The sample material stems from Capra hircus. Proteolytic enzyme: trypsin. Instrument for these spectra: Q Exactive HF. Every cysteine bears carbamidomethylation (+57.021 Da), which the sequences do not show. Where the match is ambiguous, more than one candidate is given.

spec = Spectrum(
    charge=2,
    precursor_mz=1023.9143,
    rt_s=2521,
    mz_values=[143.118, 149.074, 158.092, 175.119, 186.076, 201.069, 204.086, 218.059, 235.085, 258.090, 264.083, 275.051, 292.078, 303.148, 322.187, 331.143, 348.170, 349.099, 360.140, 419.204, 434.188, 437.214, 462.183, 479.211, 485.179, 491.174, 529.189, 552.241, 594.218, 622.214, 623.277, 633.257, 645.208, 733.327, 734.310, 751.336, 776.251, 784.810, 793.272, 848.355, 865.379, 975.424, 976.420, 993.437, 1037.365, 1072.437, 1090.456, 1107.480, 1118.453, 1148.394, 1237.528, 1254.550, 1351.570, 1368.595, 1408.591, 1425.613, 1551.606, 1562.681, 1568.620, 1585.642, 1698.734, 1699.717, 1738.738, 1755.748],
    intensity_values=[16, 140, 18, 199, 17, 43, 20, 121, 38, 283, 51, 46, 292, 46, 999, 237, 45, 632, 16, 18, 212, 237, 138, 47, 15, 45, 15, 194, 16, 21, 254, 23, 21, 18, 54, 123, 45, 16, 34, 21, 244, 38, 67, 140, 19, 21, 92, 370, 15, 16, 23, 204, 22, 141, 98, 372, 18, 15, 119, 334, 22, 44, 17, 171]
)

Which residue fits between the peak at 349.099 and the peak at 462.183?
For a gap of 113.084, the match is leucine or isoleucine (L/I), with residue mass 113.084.

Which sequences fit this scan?
MCGLCGNFNQNQADDFR
Estimated probability: 99%

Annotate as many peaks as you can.
158.092 y(1)-NH3; 175.119 y(1); 218.059 internal CG; 264.083 a(2); 292.078 b(2); 322.187 y(2); 331.143 internal CGL; 349.099 b(3); 419.204 y(3)-H2O; 434.188 a(4); 437.214 y(3); 462.183 b(4); 491.174 internal CGLC; 552.241 y(4); 594.218 a(5); 622.214 b(5); 623.277 y(5); 733.327 y(6)-H2O; 734.310 y(6)-NH3; 751.336 y(6); 776.251 b(7)-NH3; 784.810 y(13)-NH3(2+); 793.272 b(7); 848.355 y(7)-NH3; 865.379 y(7); 975.424 y(8)-H2O; 976.420 y(8)-NH3; 993.437 y(8); 1037.365 b(9)-NH3; 1090.456 y(9)-NH3; 1107.480 y(9); 1237.528 y(10)-NH3; 1254.550 y(10); 1351.570 y(11)-NH3; 1368.595 y(11); 1408.591 y(12)-NH3; 1425.613 y(12); 1568.620 y(13)-NH3; 1585.642 y(13); 1698.734 y(14); 1755.748 y(15)

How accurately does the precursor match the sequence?
That is an error of -0.1 ppm, since the calculated m/z is 1023.9144.

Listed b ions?
b2, b3, b4, b5 and b7.

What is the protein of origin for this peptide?
Mucin 5B, oligomeric mucus/gel-forming (A0A8C2PP52), residues 477 to 493 (other genes whose proteins hold it: 1).

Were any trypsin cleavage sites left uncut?
It has none.